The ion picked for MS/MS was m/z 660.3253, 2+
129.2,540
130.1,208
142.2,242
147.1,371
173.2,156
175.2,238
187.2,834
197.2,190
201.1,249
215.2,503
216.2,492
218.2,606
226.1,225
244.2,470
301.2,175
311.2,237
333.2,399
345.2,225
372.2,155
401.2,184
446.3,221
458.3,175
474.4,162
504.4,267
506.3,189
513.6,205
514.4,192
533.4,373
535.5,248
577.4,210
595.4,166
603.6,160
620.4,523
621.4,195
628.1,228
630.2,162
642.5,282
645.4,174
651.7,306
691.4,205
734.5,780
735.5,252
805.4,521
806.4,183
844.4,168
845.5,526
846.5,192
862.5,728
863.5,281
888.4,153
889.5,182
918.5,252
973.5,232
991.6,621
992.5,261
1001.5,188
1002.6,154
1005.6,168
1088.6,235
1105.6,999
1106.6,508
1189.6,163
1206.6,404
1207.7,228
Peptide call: ITNEQNSSLDAK
Confidence: 0.99
Modified residues: none | Formula: C53H90N16O23 | Monoisotopic mass: 1318.6365 Da | Mass error: -0.3 ppm | Measured neutral mass: 1318.636 Da | Order not fixed by the main ion series: none
Ions assigned:
- 147.1: y1
- 218.2: y2
- 333.2: y3
- 446.3: y4
- 533.4: y5
- 620.4: y6
- 734.5: y7
- 862.5: y8
- 991.6: y9
- 1105.6: y10
- 1206.6: y11
- 215.2: b2
- 458.3: b4
- 129.2: y1-H2O
- 844.4: y8-H2O
- 845.5: y8-NH3
- 973.5: y9-H2O
- 1088.6: y10-NH3
- 1189.6: y11-NH3
- 197.2: b2-H2O
- 311.2: b3-H2O
- 187.2: a2
- 301.2: a3
- 651.7: precursor-H2O 2+
- 621.4: y6 13C
- 735.5: y7 13C
- 846.5: y8-NH3 13C
- 863.5: y8 13C
- 992.5: y9 13C
- 1106.6: y10 13C
- 1207.7: y11 13C

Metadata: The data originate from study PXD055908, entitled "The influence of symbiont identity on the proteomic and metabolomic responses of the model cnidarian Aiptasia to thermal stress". The sample originates from Exaiptasia diaphana. Experimental condition: material: host tissue fraction (symbionts removed). Cleaved with trypsin. Spectra from Orbitrap Fusion Lumos, fragmentation method HCD. Fragment m/z values are accurate only to about 0.5.